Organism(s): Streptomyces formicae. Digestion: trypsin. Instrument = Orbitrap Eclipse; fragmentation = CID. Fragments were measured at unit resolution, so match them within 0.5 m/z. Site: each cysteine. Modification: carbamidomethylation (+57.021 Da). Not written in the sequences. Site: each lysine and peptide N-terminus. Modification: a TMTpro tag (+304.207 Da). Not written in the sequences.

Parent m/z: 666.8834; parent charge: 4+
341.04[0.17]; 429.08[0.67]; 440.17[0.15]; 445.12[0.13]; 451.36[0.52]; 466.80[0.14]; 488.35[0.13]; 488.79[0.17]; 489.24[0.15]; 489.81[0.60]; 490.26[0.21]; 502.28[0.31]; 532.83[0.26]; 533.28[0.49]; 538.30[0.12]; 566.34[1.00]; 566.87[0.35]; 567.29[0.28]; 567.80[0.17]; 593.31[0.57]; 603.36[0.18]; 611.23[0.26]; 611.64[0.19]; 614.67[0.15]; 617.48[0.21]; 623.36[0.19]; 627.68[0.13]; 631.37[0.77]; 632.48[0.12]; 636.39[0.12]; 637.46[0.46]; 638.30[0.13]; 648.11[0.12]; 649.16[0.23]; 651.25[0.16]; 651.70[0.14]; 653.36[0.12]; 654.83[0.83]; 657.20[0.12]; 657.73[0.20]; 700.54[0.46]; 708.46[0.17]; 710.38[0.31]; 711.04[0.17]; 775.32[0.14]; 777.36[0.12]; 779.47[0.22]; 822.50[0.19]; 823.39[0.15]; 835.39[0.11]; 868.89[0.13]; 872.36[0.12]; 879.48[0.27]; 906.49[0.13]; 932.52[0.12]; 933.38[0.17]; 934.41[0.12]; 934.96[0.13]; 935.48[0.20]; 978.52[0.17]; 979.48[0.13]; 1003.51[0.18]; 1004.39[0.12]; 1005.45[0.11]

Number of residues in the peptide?
20 amino acid residues.

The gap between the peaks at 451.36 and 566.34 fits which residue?
The separation is 114.98, consistent with aspartate (D) at residue mass 115.03.

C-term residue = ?
Lysine [K].

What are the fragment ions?
y(2) 566.34
y(1) 451.36
y(3) 637.46
b(11)^2 710.38
b(6) 879.48
b(5) 822.50
y(4) 708.46
b(7) 978.52
y(3) isotope 638.30
b(7) isotope 979.48
b(3) 636.39

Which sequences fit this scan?
FIAGEGVDQVVPIIVDAADK (prob. 0.99)

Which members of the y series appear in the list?
y1, y2, y3 and y4.

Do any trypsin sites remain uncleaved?
The peptide contains none.